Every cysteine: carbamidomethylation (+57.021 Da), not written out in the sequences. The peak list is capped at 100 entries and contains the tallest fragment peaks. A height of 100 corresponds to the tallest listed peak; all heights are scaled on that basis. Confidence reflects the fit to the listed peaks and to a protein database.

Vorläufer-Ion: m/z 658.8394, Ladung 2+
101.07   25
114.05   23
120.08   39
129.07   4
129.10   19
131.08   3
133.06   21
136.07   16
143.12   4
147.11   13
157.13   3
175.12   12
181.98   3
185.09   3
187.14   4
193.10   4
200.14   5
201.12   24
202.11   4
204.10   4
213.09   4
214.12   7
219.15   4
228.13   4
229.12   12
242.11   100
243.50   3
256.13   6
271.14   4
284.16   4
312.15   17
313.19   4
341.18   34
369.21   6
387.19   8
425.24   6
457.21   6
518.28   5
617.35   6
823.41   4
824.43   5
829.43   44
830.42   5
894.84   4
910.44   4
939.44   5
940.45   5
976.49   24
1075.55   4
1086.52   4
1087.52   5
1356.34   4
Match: [Acetyl]-AQVFPDVIEEK (0.99)
Chemical formula: C60H93N13O20; Theoretical neutral mass: 1315.6660 Da; Share of listed intensity explained: 66%; Bond coverage: 7 of 10; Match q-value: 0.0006; Species: Dictyostelium discoideum
What each peak is:
101.07 → Imm-Q
114.05 → b1
120.08 → Imm-F
129.10 → y1-18
147.11 → y1
185.09 → internal PD-28
200.14 → internal QV-28
213.09 → internal PD
214.12 → a2
228.13 → internal QV
242.11 → b2
312.15 → internal PDV
313.19 → a3
341.18 → b3
387.19 → y3-18
425.24 → internal PDVI
518.28 → y4
617.35 → y5
829.43 → y7
976.49 → y8
1075.55 → y9

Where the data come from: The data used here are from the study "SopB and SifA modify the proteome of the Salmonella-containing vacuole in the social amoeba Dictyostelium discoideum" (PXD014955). The study's record names Dictyostelium discoideum and Salmonella enterica subsp. enterica serovar Typhimurium str. 14028S. The study asks how the Salmonella Typhimurium effectors SopB and SifA remodel the Salmonella-containing vacuole in the amoeba Dictyostelium discoideum. Fractions enriched in the vacuoles were isolated from amoebae infected with wild-type, sopB or sifA bacteria and analysed by gel-fractionated shotgun proteomics. Recorded for this sample: fraction: gel slice 4. Digested with trypsin. Acquired on Q Exactive with HCD.